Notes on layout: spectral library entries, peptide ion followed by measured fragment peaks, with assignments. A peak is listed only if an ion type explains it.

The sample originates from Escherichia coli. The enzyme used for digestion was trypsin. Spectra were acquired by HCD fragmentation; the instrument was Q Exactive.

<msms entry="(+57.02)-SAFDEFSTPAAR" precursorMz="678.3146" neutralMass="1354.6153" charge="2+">
<mz_values>102.055 112.087 117.066 120.081 141.102 143.081 158.093 169.097 175.119 188.103 198.087 207.112 216.098 229.132 235.106 240.134 245.076 246.156 263.102 334.138 363.165 392.145 397.219 414.245 478.193 515.293 602.325 607.237 749.393 860.426 878.435 975.445 993.462 1122.522 1140.530 1211.570</mz_values>
<intensity_values>4 3 60 62 4 17 5 6 26 100 27 4 73 4 8 6 7 4 16 4 4 14 23 35 9 14 46 5 44 7 37 3 45 3 49 3</intensity_values>
<assignment>"immonium E" "immonium R-NH3" "a1" "immonium F" "internal-PA-CO" "internal-AA" "y1-NH3" "internal-PA" "y1" "a2" "b2-H2O" "internal-FS-CO" "b2" "y2-NH3" "internal-FS" "internal-PAA" "internal-DE" "y2" "internal-FD" "internal-AFD" "b3" "internal-FDE" "y4-NH3" "y4" "b4" "y5" "y6" "b5" "y7" "y8-H2O" "y8" "y9-H2O" "y9" "y10-H2O" "y10" "y11"</assignment>
</msms>
Estimated probability: 0.85

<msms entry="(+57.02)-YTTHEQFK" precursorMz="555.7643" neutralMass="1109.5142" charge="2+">
<mz_values>84.045 84.081 101.071 102.055 110.071 120.081 129.102 130.086 136.076 147.113 193.097 211.119 239.113 267.109 276.170 294.145 294.181 304.129 322.143 344.674 350.144 368.154 386.192 404.230 405.172 405.217 422.238 445.721 469.206 496.217 532.249 533.271 542.230 546.755 547.254 551.282 560.245 688.342 689.283 789.386 817.344 890.437</mz_values>
<intensity_values>8 39 5 2 33 29 38 27 4 26 100 2 11 7 3 10 14 2 3 15 3 5 3 5 3 7 6 6 3 7 4 7 4 2 2 14 7 13 7 11 6 5</intensity_values>
<assignment>"immonium E-H2O" "immonium K-NH3" "immonium Q" "immonium E" "immonium H" "immonium F" "y1-H2O" "y1-NH3" "immonium Y" "y1" "a1" "internal-TH-CO" "internal-TH" "internal-HE" "y2-H2O" "a2" "y2" "b2-H2O" "b2" "y5 2+" "internal-THE-H2O" "internal-THE" "y6-H2O 2+" "y3-H2O" "b3-H2O" "y3-NH3" "y3" "y7 2+" "internal-TTHE" "internal-THEQ" "a4" "y4-H2O" "b4-H2O" "parent-H2O 2+" "parent-NH3 2+" "y4" "b4" "y5" "b5" "y6" "b6" "y7"</assignment>
</msms>
Estimated probability: 0.90